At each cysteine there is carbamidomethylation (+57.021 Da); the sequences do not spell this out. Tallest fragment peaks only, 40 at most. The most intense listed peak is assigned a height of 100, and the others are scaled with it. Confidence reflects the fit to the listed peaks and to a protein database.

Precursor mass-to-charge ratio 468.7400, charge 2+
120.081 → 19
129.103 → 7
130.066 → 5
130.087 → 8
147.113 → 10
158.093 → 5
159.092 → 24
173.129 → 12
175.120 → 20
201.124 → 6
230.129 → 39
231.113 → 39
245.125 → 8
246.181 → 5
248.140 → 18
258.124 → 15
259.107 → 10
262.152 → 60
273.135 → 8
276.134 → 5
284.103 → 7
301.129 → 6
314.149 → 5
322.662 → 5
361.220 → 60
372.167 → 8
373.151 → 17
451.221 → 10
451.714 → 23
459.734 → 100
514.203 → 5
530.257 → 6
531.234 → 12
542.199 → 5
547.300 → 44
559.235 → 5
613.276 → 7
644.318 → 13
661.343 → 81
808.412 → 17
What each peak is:
y1	175.120
y2	262.152
y3	361.220
y4	547.300
y5	661.343
y6	808.412
b2	276.134
y1-NH3	158.093
y2-NH3	245.125
y5-NH3	644.318
y5-NH3 2+	322.662
b2-H2O	258.124
b2-NH3	259.107
b3-H2O	372.167
b3-NH3	373.151
b4-NH3	559.235
a2	248.140
parent-H2O 2+	459.734
int(NW-CO)	273.135
int(NW)	301.129
Imm-F	120.081
Imm-W	159.092
Best candidate: QFNWVSR - 99%
Modifications: none
Mass error: +4.4 ppm
Intensity explained: 72%
Bond coverage: 6 of 6
Source protein: Clusterin (CLU, P10909)
Residues: 365-371
Measured neutral mass: 935.465 Da

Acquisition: The sample originates from Homo sapiens. Fragmentation method: HCD.